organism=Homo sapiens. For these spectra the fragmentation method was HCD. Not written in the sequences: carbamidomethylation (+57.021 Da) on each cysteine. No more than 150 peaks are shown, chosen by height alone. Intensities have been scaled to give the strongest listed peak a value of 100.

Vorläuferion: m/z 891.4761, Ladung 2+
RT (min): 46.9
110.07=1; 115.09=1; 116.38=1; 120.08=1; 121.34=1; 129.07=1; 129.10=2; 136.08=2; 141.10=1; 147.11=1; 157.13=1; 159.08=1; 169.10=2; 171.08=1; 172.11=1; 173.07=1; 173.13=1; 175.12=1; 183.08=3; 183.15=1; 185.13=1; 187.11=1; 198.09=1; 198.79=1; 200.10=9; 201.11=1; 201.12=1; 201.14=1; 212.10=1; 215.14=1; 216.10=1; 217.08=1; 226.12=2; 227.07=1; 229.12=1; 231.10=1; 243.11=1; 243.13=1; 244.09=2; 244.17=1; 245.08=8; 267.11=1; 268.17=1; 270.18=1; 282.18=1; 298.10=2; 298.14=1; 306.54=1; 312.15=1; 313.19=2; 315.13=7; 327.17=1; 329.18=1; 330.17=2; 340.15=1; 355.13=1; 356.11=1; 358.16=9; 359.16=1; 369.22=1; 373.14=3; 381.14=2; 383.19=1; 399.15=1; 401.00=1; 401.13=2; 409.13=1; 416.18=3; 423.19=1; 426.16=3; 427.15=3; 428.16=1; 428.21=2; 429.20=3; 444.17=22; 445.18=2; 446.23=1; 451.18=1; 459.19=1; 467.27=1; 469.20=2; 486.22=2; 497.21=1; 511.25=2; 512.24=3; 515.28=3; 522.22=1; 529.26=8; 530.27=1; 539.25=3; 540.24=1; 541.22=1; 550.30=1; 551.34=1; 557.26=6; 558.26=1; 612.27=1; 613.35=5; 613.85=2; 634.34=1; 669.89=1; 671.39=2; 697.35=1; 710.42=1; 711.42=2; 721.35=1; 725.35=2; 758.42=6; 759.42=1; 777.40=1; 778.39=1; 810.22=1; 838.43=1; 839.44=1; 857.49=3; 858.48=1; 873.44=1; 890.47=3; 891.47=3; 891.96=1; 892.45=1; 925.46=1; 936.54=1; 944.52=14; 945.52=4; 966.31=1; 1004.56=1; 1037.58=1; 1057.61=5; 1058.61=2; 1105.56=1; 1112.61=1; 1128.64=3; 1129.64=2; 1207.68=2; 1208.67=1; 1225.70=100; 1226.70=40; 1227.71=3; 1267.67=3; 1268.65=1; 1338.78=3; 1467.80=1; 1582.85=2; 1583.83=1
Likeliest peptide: AQDEIPALSVSRPQTGL (prob. 0.99)
Modifications: none
Calculated mass: 1780.9319 Da
Mass error: +3.2 ppm
Matched intensity: 83%
Bonds covered: 11 of 16
Ions assigned:
515.28 → y5
671.39 → y6 +R
758.42 → y7 +S
857.49 → y8 +V
944.52 → y9 +S
1057.61 → y10 +L
1128.64 → y11 +A
1225.70 → y12 +P
613.35 → y12++
1338.78 → y13 +I
669.89 → y13++
1582.85 → y15 +DE
200.10 → b2 +AQ
315.13 → b3 +D
444.17 → b4 +E
557.26 → b5 +I
725.35 → b7 +PA
838.43 → b8 +L
925.46 → b9 +S
1267.67 → b12 +VSR
634.34 → b12++
1207.68 → y12-H2O
1208.67 → y12-NH3
183.08 → b2-NH3
298.10 → b3-NH3
426.16 → b4-H2O
427.15 → b4-NH3
539.25 → b5-H2O
540.24 → b5-NH3
172.11 → a2
416.18 → a4
529.26 → a5
697.35 → a7
891.47 → parent++
141.10 → int PA-CO
157.13 → int AL-CO
159.08 → int TG
169.10 → int PA
173.13 → int LS-CO
185.13 → int AL
187.11 → int SV
201.12 → int LS
215.14 → int EI-CO
216.10 → int QD-CO
217.08 → int DE-CO
226.12 → int PQ
227.07 → int DE-H2O
243.13 → int EI
244.09 → int QD
245.08 → int DE
282.18 → int IPA
327.17 → int PQT
340.15 → int DEI-H2O
355.13 → int QDE-H2O
358.16 → int DEI
369.22 → int PALS
373.14 → int QDE
486.22 → int QDEI
201.11 → b2 13C
359.16 → int DEI 13C
445.18 → b4 13C
530.27 → a5 13C
558.26 → b5 13C
613.85 → y12++ 13C
858.48 → y8 13C
945.52 → y9 13C
1058.61 → y10 13C
1129.64 → y11 13C
1226.70 → y12 13C